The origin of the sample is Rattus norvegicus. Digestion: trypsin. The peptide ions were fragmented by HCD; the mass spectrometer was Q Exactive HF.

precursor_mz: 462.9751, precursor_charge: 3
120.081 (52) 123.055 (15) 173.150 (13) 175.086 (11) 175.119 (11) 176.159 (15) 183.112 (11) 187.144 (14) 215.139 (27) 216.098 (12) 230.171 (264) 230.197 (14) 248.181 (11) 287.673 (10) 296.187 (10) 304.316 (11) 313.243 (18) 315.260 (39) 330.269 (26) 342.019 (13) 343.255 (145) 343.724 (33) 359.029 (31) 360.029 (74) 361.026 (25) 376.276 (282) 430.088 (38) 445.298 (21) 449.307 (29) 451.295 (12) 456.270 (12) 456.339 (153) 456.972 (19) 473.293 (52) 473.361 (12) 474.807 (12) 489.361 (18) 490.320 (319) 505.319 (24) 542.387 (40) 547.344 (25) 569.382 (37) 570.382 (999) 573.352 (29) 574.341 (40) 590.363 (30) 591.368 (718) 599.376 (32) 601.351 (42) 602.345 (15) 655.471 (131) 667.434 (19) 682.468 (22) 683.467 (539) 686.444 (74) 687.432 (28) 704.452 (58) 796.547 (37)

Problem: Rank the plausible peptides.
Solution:
#1 (+229.16)-ILNILTNK(+229.16)	high

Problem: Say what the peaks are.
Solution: y1 = 376.28, y2 = 490.32, y3 = 591.37, y3++ = 296.19, y4 = 704.45, b1 = 343.26, b2 = 456.34, b3 = 570.38, b4 = 683.47, b5 = 796.55, y2-NH3 = 473.29, y3-H2O = 573.35, y3-NH3 = 574.34, y3-NH3++ = 287.67, y4-H2O = 686.44, y4-NH3 = 687.43, y4-H2O++ = 343.72, a1 = 315.26, a3 = 542.39, a4 = 655.47, precursor-H2O+++ = 456.97, int(LT-CO) = 187.14, int(LT) = 215.14, int(TN) = 216.10, tag ion = 230.17

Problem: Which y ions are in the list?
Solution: y1, y2, y3 and y4.

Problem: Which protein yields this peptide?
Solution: Neurobeachin (Nbea, A0A8I6AP41), residues 2032 to 2039.